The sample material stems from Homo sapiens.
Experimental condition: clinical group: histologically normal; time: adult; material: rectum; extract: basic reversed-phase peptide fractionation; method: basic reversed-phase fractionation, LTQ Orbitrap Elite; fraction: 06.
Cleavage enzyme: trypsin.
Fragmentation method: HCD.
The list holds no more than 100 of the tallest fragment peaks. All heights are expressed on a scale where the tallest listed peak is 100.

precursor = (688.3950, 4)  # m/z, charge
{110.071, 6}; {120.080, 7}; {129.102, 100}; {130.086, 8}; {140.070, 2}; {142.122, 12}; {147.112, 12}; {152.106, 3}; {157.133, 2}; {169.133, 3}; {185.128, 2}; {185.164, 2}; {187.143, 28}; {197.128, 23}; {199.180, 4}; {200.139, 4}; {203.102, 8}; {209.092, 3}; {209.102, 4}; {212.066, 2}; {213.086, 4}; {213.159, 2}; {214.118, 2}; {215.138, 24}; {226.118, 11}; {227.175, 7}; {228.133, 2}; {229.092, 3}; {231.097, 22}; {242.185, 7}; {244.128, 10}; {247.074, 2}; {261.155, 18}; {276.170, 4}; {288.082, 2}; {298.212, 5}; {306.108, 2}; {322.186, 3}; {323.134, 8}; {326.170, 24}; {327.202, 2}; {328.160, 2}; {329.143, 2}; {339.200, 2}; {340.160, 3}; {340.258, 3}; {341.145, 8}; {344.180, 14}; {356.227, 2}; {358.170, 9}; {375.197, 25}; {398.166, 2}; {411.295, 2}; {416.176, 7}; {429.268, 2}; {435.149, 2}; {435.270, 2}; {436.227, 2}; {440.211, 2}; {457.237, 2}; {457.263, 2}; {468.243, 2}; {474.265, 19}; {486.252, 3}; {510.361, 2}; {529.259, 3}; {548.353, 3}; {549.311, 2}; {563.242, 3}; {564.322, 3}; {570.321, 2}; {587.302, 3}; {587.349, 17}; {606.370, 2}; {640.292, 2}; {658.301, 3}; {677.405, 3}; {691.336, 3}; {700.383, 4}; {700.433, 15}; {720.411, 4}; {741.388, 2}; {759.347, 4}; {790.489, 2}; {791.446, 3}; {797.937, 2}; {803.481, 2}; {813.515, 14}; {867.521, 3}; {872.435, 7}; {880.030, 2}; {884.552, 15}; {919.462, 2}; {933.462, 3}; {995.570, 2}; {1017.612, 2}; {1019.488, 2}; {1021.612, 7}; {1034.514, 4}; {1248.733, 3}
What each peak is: 147.112 y1 +K; 261.155 y2 +N; 375.197 y3 +N; 474.265 y4 +V; 587.349 y5 +L; 700.433 y6 +I; 813.515 y7 +L; 884.552 y8 +A; 1021.612 y9 +H; 1248.733 y11 +NL; 215.138 b2 +IT; 344.180 b3 +E; 457.263 b4 +I; 700.383 b6 +KD; 872.435 b8 +GD; 129.102 y1-18; 130.086 y1-17; 244.128 y2-17; 358.170 y3-17; 457.237 y4-17; 570.321 y5-17; 867.521 y8-17; 197.128 b2-18; 326.170 b3-18; 187.143 a2; 429.268 a4; 157.133 AL-28 internal; 185.128 AL internal; 185.164 LV-28 internal; 199.180 LI-28 internal; 200.139 NL-28 internal; 203.102 TE-28 internal; 209.102 HA internal; 213.086 TE-18 internal; 213.159 LV internal; 214.118 VN internal; 227.175 LI internal; 228.133 NL internal; 229.092 NN internal; 231.097 TE internal; 242.185 IK internal; 276.170 FK internal; 288.082 DGD internal; 298.212 ALI internal; 322.186 LHA internal; 327.202 LVN internal; 328.160 VNN internal; 340.258 LIL internal; 356.227 KNL internal; 411.295 ALIL internal; 416.176 KDGD internal; 435.149 DGDF internal; 435.270 LHAL internal; 436.227 NLHA internal; 486.252 EIKD internal; 110.071 imm H; 120.080 imm F
Candidates, best first:
#1 ITEIKDGDFKNLKNLHALILVNNK (0.99)
Mods: none
Elemental formula: C124H208N34O36
Calculated monoisotopic mass: 2749.5490 Da
Mass error: +0.7 ppm
Explained intensity: 80%
Bond coverage: 15 of 23
Organism: Homo sapiens
Measured neutral mass: 2749.551 Da